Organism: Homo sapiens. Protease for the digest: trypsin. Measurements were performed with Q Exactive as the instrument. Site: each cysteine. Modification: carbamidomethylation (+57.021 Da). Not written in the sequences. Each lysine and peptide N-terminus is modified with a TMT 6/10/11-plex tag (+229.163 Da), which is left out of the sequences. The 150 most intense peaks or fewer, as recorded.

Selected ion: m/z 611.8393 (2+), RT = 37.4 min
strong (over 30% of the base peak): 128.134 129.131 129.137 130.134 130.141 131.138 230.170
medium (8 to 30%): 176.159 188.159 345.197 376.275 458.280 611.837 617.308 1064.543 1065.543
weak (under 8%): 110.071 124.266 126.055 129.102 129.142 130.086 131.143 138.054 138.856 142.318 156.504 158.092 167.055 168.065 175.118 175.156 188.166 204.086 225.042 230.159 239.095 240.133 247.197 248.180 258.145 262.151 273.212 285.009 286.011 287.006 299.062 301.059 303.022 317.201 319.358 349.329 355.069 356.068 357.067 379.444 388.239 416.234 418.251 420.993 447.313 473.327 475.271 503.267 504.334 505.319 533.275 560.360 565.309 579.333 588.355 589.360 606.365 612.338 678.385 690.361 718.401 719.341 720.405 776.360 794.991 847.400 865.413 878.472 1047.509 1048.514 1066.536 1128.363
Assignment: N[Deamidated]ASNTEK
Conf.: very high
Mods: deamidation on N1; Calculated mass: 1221.6607 Da; Mass error: +2.8 ppm; Share of listed intensity explained: 73%; Backbone bonds with an ion: 6 of 6; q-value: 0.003; Protein's organism: Homo sapiens; Order not shown by the fragments: none
Fragment ions:
128.13  reporter ion
129.13  reporter ion
129.14  reporter ion
129.14  reporter ion
130.13  reporter ion
130.14  reporter ion
131.14  reporter ion
131.14  reporter ion
230.17  whole tag
317.20  a1
345.20  b1
376.28  y1
388.24  a2
416.23  b2
475.27  a3
503.27  b3
505.32  y2
588.36  y3-H2O
606.37  y3
611.84  prec 2+
612.34  prec 2+ isotope
617.31  b4
720.41  y4
847.40  b6
878.47  y6